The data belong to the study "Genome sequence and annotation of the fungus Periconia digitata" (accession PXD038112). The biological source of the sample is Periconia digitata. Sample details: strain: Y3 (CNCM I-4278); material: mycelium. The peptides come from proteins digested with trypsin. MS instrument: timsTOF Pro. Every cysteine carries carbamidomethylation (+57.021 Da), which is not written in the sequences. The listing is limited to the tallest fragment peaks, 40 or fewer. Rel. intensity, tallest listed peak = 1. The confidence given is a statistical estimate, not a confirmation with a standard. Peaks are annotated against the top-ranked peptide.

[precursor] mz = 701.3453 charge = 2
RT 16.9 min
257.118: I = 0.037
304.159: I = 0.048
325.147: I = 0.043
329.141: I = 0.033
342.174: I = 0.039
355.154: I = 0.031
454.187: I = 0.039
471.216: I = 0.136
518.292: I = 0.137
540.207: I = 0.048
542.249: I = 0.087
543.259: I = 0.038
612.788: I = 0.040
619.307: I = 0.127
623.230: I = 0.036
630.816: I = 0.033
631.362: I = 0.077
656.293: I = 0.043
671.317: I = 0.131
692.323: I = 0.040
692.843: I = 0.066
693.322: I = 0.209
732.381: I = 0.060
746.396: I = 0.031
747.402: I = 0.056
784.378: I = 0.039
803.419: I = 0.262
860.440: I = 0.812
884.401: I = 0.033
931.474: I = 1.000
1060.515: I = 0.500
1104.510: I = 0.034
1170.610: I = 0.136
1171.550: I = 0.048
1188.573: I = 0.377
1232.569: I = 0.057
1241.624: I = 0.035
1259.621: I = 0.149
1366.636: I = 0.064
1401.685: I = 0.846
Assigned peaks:
304.16,y2
325.15,b4-NH3
329.14,int AQE
342.17,b4
454.19,b5-NH3
471.22,b5
518.29,y4
542.25,b6
656.29,b8
746.40,y6
803.42,y7
860.44,y8
884.40,b10
931.47,y9
1060.52,y10
1171.55,y11-NH3
1188.57,y11
1259.62,y12
1401.69,precursor
Assignment: AAAQEAGGDLTIER
P(correct): 0.99
Modifications: none; Precursor error: -9.6 ppm; Source protein: Peptidase M20 dimerisation domain-containing protein (PDIGIT_LOCUS15025, A0A9W4XV39); Species: Periconia digitata